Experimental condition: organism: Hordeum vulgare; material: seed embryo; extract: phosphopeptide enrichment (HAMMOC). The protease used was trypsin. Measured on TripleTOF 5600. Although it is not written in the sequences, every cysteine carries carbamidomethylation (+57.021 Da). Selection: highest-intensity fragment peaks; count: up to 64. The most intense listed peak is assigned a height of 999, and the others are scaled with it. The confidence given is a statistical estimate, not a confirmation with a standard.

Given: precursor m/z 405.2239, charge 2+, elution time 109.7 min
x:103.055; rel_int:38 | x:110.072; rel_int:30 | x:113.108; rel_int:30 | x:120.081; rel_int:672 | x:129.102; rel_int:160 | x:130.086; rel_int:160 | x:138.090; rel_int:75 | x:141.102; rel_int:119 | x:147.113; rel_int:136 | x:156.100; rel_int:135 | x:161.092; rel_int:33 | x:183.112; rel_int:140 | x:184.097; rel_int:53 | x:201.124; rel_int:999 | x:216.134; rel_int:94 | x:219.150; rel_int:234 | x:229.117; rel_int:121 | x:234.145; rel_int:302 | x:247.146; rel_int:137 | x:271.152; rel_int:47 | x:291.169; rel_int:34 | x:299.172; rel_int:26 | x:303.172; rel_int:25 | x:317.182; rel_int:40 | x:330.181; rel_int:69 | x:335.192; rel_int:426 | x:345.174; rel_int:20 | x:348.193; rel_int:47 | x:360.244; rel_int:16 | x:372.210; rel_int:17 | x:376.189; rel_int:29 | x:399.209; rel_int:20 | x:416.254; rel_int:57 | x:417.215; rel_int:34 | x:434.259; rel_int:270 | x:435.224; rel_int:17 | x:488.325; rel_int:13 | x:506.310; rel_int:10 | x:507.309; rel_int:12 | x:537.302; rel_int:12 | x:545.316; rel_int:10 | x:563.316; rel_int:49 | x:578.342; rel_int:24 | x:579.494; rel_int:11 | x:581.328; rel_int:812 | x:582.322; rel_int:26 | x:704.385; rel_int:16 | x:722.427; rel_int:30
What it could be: {"DLFVTSK": 0.99}
Matched intensity: 81%
Cleavages seen: 5 of 6
Measured neutral mass: 808.433 Da
Stretches of unproven order: D1-L2
Peaks accounted for:
120.08	imm(F)
129.10	y1-H2O
130.09	y1-NH3
147.11	y1
201.12	a2
216.13	y2-H2O
219.15	internal FV-CO
229.12	b2
234.15	y2
247.15	internal FV
291.17	y5^2+
317.18	y3-H2O
335.19	y3
348.19	a3
376.19	b3
416.25	y4-H2O
434.26	y4
435.22	internal FVTS
563.32	y5-H2O
581.33	y5